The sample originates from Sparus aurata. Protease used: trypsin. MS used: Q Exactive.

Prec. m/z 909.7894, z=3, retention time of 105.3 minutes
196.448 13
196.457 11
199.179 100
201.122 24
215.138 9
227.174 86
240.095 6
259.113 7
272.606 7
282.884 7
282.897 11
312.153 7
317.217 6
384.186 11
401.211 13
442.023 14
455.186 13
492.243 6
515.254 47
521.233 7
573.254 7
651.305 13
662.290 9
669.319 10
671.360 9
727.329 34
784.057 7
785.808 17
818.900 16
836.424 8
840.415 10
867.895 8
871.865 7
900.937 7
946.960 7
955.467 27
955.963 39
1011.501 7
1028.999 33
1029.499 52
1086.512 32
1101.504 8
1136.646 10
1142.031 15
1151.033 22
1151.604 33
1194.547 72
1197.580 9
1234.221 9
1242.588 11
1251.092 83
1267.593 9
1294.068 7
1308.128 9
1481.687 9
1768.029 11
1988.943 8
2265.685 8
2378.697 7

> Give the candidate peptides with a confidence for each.
LILSEDFSSVRPGETQQLPDNPER
P(correct): 99%

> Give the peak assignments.
199.179,a_2
201.122,int. LS
227.174,b_2
384.186,y_3-17
401.211,y_3
515.254,y_4
671.360,b_6
727.329,y_6
818.900,y_14(2+)
840.415,y_7
946.960,y_17-17(2+)
955.467,y_17(2+)
955.963,y_17(2+) 13C
1028.999,y_18(2+)
1029.499,y_18(2+) 13C
1086.512,y_19(2+)
1142.031,y_20-18(2+)
1151.033,y_20(2+)
1194.547,y_21(2+)
1197.580,y_10
1242.588,y_22-17(2+)
1251.092,y_22(2+)